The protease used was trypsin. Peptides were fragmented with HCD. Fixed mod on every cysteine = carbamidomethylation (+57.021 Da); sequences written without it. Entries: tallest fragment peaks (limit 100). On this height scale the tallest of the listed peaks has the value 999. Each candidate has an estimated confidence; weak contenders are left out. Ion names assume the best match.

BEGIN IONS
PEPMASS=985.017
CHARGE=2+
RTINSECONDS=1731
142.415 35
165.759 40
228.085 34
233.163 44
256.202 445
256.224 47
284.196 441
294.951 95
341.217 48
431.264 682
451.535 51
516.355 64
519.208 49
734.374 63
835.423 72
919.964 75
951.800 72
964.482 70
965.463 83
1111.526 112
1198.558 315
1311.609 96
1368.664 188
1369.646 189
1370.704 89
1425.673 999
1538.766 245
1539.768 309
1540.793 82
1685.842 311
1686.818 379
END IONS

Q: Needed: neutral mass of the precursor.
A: 1968.019 Da, where the mass equals 2 times (m/z − 1.00728).

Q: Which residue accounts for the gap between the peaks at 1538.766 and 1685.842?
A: Observed 147.076, residue mass 147.068, matched to phenylalanine (F).

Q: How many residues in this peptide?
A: A total of 17 residues.

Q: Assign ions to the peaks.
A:
| m/z | ion |
|---|---|
| 1425.673 | y13 |
| 431.264 | b3 |
| 256.202 | a2 |
| 284.196 | b2 |
| 1198.558 | y10 |
| 1685.842 | y15 |
| 1539.768 | y14 iso1 |
| 1538.766 | y14 |
| 1368.664 | y12 |
| 1111.526 | y9 |
| 835.423 | y7 |
| 734.374 | y6 |
| 341.217 | internal IGGL |

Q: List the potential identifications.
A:
- (+42.01)-KLFIGGLSFETTEESLR - high, 95%

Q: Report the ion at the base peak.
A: The ion y13 gives the peak at m/z 1425.673; it corresponds to the last 13 residues (GGLSFETTEESLR), charge 1+.